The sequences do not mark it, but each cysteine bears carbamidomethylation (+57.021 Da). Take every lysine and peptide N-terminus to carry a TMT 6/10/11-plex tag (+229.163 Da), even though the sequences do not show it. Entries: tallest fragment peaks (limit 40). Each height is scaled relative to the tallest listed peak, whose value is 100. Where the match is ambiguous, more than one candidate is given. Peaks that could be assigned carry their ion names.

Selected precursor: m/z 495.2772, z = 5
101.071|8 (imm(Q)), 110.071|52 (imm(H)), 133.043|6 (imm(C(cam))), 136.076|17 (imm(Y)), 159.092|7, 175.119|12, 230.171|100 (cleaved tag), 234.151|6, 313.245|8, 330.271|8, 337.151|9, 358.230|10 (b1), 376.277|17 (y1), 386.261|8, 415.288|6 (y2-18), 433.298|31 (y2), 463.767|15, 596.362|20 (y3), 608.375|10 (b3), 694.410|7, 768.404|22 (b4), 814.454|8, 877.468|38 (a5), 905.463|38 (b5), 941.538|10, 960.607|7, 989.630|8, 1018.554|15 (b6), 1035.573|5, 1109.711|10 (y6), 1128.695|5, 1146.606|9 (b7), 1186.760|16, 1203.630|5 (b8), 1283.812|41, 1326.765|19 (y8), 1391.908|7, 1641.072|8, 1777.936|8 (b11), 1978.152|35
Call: QHICHIQGCGKVYGK (prob. 99%)
Molecular formula: C100[13C]12H181N28[15N]3O27S2
Precursor error: -0.1 ppm
Explained intensity: 66%
Species: Homo sapiens
Order taken from the database: H2-I3, G10-K11

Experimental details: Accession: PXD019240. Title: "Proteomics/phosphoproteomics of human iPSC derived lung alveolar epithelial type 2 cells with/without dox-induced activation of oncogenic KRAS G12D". Source organism: Homo sapiens. The sample: strain: iPSC line with NKX2-1 GFP and SFTPC tdTomato reporters; material: iPSC-derived alveolar epithelial type 2 cells; genotype: doxycycline-inducible KRAS G12D in AAVS1; extract: whole proteome; tmt mix: doxycycline vs vehicle. Digestion protease: trypsin. These spectra were measured on Q Exactive HF-X. These are deconvoluted peaks, so an ion of higher charge, the precursor included, can appear at its 1+ m/z.